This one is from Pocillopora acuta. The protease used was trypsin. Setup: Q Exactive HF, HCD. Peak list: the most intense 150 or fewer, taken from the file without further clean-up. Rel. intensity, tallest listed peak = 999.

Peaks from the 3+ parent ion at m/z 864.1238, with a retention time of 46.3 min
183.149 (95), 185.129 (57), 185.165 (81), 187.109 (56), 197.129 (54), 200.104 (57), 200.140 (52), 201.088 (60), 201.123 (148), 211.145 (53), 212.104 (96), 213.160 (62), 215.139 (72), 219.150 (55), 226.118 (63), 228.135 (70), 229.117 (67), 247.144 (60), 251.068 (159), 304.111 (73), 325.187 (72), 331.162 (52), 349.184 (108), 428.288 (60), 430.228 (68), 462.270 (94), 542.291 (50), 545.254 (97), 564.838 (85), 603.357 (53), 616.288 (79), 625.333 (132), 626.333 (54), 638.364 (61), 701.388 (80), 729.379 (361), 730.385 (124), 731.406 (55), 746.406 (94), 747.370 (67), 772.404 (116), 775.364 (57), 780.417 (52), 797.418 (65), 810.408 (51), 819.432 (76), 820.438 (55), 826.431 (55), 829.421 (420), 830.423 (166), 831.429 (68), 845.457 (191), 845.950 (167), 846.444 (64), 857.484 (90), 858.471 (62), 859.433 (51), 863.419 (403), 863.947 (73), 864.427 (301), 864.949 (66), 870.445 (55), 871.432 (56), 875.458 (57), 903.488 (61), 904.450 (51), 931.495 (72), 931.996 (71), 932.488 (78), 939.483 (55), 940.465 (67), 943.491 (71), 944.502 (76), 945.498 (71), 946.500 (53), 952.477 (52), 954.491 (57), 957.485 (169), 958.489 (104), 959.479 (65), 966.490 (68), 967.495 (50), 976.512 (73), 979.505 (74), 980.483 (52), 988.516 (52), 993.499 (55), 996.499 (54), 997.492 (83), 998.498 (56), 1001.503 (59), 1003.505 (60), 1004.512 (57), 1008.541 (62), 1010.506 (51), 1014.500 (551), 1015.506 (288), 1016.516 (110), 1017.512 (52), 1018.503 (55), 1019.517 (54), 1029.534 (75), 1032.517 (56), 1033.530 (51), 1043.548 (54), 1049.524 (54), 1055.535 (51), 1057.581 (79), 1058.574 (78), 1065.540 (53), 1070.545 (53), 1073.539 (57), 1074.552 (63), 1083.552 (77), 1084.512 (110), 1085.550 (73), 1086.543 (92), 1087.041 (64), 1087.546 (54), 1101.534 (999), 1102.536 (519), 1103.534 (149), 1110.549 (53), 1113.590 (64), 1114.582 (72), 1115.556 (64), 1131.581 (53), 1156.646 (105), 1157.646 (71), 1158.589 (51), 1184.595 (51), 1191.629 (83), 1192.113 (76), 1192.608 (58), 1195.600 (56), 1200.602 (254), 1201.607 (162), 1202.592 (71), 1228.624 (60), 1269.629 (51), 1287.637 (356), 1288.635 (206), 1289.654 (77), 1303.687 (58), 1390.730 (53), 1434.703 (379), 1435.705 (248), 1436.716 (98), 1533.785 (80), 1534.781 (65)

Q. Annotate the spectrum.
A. y3 +SSR = 349.184, y4 +L = 462.270, y5 +Y = 625.333, y6 +F = 772.404, y7 +G = 829.421, y8 +Q = 957.485, y9 +G = 1014.500, y10 +S = 1101.534, y11 +V = 1200.602, y12 +S = 1287.637, y13 +F = 1434.703, y14 +V = 1533.785, y17 2+ +KSL = 931.495, b3 +KSD = 331.162, b4 +V = 430.228, b5 +D = 545.254, b6 +A = 616.288, b7 +I = 729.379, b8 +K = 857.484, b9 +S = 944.502, b10 +L = 1057.581, b11 +V = 1156.646, y8-H2O = 939.483, y8-NH3 = 940.465, y9-H2O = 996.499, y9-NH3 = 997.492, y10-NH3 = 1084.512, y12-H2O = 1269.629, y18-NH3 2+ = 979.505, b15-NH3 2+ = 780.417, a7 = 701.388, AI internal = 185.129, LV-CO internal = 185.165, SV internal = 187.109, SL internal = 201.123, LV internal = 213.160, VF-CO internal = 219.150, VF internal = 247.144, KSLV internal = 428.288, y5 M+1 = 626.333, b7 M+1 = 730.385, y7 M+1 = 830.423, y7 M+2 = 831.429, y17 2+ M+1 = 931.996, b9 M+1 = 945.498, b9 M+2 = 946.500, y8 M+1 = 958.489, y9-NH3 M+1 = 998.498, y9 M+1 = 1015.506, y9 M+2 = 1016.516, y9 M+3 = 1017.512, y10 M+1 = 1102.536, y10 M+2 = 1103.534, b11 M+1 = 1157.646, y11 M+1 = 1201.607, y12 M+1 = 1288.635, y13 M+1 = 1435.705, y13 M+2 = 1436.716, y14 M+1 = 1534.781

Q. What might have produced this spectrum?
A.
1) KSDVDAIKSLVFSVSGQGFYLSSR (prob. 99%)